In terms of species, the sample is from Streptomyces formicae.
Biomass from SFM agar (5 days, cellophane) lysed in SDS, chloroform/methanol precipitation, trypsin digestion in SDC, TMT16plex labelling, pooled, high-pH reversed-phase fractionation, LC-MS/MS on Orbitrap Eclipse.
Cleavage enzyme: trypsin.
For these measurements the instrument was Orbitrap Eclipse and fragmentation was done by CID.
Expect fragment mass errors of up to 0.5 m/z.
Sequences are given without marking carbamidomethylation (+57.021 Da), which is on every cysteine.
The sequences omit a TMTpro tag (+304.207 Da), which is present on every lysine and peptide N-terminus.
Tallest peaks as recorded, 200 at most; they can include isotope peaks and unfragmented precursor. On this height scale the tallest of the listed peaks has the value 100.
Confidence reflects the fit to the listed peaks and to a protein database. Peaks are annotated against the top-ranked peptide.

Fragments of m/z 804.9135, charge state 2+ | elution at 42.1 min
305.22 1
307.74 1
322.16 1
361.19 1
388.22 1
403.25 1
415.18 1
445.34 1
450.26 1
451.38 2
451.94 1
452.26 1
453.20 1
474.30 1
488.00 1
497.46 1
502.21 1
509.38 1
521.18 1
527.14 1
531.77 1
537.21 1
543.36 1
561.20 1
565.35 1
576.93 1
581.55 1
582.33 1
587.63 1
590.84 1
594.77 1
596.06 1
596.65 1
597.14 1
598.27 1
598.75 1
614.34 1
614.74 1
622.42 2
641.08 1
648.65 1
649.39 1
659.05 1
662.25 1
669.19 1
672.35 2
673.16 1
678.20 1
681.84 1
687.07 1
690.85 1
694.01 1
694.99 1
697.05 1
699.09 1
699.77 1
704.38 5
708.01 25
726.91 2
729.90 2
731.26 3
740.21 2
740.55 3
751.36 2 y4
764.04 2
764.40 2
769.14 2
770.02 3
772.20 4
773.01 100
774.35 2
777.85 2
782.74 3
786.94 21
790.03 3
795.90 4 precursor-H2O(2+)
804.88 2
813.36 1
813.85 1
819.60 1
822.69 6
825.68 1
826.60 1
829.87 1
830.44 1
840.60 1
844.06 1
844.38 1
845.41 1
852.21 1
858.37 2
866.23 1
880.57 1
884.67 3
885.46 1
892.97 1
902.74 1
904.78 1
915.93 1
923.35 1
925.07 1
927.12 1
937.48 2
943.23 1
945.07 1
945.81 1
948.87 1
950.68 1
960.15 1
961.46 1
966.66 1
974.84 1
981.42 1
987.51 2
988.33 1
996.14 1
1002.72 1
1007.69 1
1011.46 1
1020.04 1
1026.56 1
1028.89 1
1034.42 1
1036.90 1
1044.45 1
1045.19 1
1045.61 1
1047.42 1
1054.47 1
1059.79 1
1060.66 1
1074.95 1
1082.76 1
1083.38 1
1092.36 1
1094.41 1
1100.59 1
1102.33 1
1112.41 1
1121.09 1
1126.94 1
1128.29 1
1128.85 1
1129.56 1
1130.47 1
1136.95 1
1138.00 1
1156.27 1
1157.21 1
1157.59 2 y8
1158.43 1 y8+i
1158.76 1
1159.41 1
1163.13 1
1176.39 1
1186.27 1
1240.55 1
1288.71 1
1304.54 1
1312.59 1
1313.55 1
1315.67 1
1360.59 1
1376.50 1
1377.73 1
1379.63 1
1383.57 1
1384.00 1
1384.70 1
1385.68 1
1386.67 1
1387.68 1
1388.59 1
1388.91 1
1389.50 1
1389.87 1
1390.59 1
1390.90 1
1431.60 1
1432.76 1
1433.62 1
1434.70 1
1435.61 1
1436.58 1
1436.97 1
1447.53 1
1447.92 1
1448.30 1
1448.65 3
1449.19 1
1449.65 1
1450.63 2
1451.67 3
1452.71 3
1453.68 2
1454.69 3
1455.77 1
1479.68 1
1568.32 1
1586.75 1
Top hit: M(ox)GYGEEGNK - 90%
Molecular formula: C56[13C]14H111N13[15N]4O23S
Calculated mass: 1607.8111 Da
Error: +0.9 ppm
Cleavages seen: 2 of 8
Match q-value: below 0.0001
Protein: peptidylprolyl isomerase (KY5_1441c, A0A291Q428)
Position in protein: 157-165
Order taken from the database: G2-E5, E6-K9